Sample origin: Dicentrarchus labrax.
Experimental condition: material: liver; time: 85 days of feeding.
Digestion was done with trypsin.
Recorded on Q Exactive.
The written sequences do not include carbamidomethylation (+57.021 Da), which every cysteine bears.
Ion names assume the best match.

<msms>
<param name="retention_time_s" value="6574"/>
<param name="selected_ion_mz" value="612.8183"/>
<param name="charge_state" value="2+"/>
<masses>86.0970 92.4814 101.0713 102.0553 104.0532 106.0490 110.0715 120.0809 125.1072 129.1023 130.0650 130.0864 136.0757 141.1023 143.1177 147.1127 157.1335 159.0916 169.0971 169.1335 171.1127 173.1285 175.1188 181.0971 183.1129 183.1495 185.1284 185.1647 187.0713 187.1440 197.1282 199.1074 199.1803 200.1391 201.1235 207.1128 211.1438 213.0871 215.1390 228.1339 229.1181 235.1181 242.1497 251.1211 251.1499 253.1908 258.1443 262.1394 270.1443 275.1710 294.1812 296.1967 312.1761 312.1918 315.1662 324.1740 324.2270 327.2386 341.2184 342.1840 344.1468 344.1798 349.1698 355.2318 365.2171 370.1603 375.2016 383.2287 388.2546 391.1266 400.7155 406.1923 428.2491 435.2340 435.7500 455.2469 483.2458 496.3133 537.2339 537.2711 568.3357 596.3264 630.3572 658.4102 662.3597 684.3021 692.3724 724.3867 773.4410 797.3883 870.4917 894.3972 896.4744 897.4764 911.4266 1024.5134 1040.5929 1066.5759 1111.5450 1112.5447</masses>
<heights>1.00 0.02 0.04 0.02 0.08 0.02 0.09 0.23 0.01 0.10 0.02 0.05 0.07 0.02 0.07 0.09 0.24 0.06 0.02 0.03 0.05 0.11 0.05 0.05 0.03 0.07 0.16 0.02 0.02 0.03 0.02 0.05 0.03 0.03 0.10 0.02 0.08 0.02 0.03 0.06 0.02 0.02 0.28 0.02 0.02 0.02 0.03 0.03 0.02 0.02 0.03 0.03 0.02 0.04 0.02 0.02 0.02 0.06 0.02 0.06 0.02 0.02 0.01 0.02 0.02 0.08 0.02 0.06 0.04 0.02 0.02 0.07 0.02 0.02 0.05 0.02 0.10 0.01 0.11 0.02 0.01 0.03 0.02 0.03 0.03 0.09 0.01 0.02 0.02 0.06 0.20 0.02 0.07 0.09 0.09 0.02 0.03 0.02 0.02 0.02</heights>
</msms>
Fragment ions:
  147.11 y1 +K
  262.14 y2 +D
  349.17 y3 +S
  406.19 y4 +G
  537.23 y5 +M
  684.30 y6 +F
  797.39 y7 +L
  911.43 y8 +N
  1024.51 y9 +I
  1111.55 y10 +S
  201.12 b2 +LS
  428.25 b4 +IN
  129.10 y1-H2O
  130.09 y1-NH3
  894.40 y8-NH3
  183.11 b2-H2O
  296.20 b3-H2O
  173.13 a2
  315.17 int. SIN
  341.22 int. INL
  375.20 int. NLF
  391.13 int. MGSD
  86.10 imm L/I
  104.05 imm M
  120.08 imm F
  1112.54 y10 13C
Peptide: LSINLFMGSDK, high, 99%
Modifications: none
Molecular formula: C54H89N13O17S
Theoretical neutral mass: 1223.6220 Da
Explained intensity: 43%
Backbone bonds with an ion: 10 of 10
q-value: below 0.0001
Observed mass: 1223.622 Da
Order not fixed by the main ion series: none